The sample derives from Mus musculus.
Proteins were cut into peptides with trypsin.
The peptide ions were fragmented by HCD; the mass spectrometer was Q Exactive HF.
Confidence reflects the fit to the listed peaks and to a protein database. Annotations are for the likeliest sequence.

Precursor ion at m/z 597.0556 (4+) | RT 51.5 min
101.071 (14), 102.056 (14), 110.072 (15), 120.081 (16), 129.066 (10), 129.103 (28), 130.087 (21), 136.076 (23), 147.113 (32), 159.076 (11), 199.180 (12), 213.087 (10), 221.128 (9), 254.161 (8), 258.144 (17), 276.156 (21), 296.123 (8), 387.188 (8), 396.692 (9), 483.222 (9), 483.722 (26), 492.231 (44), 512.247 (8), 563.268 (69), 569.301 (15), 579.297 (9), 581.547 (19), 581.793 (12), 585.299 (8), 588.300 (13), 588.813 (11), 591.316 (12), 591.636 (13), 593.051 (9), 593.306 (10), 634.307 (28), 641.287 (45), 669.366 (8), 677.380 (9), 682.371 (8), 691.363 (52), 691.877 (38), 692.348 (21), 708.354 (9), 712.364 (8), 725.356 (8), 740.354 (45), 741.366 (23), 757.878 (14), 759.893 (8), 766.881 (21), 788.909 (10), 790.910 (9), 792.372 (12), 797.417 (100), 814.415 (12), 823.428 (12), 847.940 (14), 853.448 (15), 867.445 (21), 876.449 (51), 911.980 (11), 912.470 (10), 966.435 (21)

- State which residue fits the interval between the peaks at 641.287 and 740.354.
  Measured gap 99.067 versus residue mass 99.068: a match to valine (V).

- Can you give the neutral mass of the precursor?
  2384.193 Da = 4 × (m/z − 1.00728).

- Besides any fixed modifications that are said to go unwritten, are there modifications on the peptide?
  The answer is no.

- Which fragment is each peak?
  * 101.071 = int. GA-CO
* 102.056 = Imm-E
* 129.066 = int. GA
* 129.103 = y1-H2O
* 130.087 = y1-NH3
* 147.113 = y1
* 159.076 = int. GT
* 213.087 = int. PD
* 254.161 = b2
* 258.144 = y2-H2O
* 276.156 = y2
* 387.188 = y3-H2O
* 396.692 = y8²⁺
* 492.231 = y4
* 512.247 = b4
* 563.268 = y5
* 634.307 = y6
* 641.287 = b5
* 682.371 = b12-H2O²⁺
* 712.364 = a6
* 740.354 = b6
* 757.878 = y15-H2O²⁺
* 766.881 = y15²⁺
* 788.909 = b14-NH3²⁺
* 792.372 = y8
* 797.417 = b14²⁺
* 814.415 = y16-H2O²⁺
* 823.428 = y16²⁺
* 847.940 = b15²⁺
* 853.448 = b7
* 867.445 = b16-H2O²⁺
* 876.449 = b16²⁺
* 911.980 = b17²⁺

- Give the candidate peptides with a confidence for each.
  RPEEEVLTLRGTPDTGAASEEK (99%)

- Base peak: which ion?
  Ion b14²⁺ is the peak at m/z 797.417: the first 14 residues (RPEEEVLTLRGTPD), charge 2+.

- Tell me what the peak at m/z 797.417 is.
  m/z 797.417 corresponds to b14²⁺, i.e. the first 14 residues (RPEEEVLTLRGTPD), charge 2+.

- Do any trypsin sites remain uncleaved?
  1, C-terminal to R10.

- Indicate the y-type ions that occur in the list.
  y1, y2, y4, y5, y6, y8, y15 and y16.